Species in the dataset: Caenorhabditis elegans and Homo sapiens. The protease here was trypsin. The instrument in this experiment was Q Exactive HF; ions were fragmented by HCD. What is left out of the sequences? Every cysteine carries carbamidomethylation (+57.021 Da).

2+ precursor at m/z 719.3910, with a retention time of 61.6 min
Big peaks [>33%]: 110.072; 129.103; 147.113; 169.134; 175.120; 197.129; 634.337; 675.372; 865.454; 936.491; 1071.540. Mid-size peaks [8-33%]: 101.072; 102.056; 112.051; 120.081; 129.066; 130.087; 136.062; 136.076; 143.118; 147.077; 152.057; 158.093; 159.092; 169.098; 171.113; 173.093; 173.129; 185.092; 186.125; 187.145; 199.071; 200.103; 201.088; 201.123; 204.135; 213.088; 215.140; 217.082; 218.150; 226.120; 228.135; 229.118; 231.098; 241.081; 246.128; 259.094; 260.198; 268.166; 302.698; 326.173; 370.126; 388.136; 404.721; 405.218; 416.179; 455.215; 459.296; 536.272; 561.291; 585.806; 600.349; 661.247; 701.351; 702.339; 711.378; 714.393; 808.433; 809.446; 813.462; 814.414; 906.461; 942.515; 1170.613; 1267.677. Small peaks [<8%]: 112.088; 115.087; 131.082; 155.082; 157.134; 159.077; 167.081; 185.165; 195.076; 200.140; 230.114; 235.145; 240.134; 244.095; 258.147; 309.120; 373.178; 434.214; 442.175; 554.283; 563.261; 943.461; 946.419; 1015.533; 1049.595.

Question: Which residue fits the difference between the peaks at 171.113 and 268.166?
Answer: Observed 97.053, residue mass 97.053, matched to proline (P).

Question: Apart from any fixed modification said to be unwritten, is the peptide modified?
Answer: No.

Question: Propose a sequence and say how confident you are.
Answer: GIPVEEVNPREAK [0.99]

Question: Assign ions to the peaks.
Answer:
ion	m/z
E immonium	102.056
R-NH3 immonium	112.088
y1-H2O	129.103
y1-NH3	130.087
a2	143.118
y1	147.113
b2	171.113
y2-H2O	200.140
y2-NH3	201.123
y2	218.150
b3	268.166
int(PVE)	326.173
int(PVEE)	455.215
y9 2+	536.272
int(PVEEV)	554.283
y10 2+	585.806
y5	600.349
y11 2+	634.337
y6	714.393
y7	813.462
y8	942.515
y9	1071.540
y10	1170.613
y11	1267.677

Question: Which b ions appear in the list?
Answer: b2 and b3.